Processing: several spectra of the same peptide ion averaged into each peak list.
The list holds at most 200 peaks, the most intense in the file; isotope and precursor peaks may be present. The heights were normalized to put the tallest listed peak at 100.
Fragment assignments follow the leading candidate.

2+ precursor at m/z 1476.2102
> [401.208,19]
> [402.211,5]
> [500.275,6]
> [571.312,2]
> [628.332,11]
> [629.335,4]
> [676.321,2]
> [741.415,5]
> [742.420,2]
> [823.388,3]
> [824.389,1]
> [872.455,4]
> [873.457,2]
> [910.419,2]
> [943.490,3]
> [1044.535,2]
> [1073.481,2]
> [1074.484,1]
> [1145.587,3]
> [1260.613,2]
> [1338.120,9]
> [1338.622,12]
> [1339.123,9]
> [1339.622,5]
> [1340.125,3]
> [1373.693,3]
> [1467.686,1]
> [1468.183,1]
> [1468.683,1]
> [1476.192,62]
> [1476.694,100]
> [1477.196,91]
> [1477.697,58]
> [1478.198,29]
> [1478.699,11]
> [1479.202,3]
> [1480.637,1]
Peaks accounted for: 401.208 = y3; 402.211 = y3 M+1; 500.275 = y4; 571.312 = y5; 628.332 = y6; 629.335 = y6 M+1; 676.321 = b6; 741.415 = y7; 742.420 = y7 M+1; 823.388 = b7; 824.389 = b7 M+1; 872.455 = y8; 873.457 = y8 M+1; 910.419 = b8; 943.490 = y9; 1044.535 = y10; 1073.481 = b9; 1074.484 = b9 M+1; 1145.587 = y11; 1260.613 = y12; 1338.120 = y24++; 1338.622 = y24++ M+1; 1339.123 = y24++ M+2; 1339.622 = y24++ M+3; 1373.693 = y13; 1467.686 = precursor-NH3++; 1468.183 = precursor-NH3++ M+1; 1468.683 = precursor-NH3++ M+2; 1476.192 = precursor++; 1476.694 = precursor++ M+1; 1477.196 = precursor++ M+2; 1477.697 = precursor++ M+3
Best candidate: YIPSNTFSYYDQVLDTTAMLGAVPER (0.99)
Bonds covered: 16 of 25

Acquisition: The origin of the sample is Zea mays. How were the ions fragmented? By CID.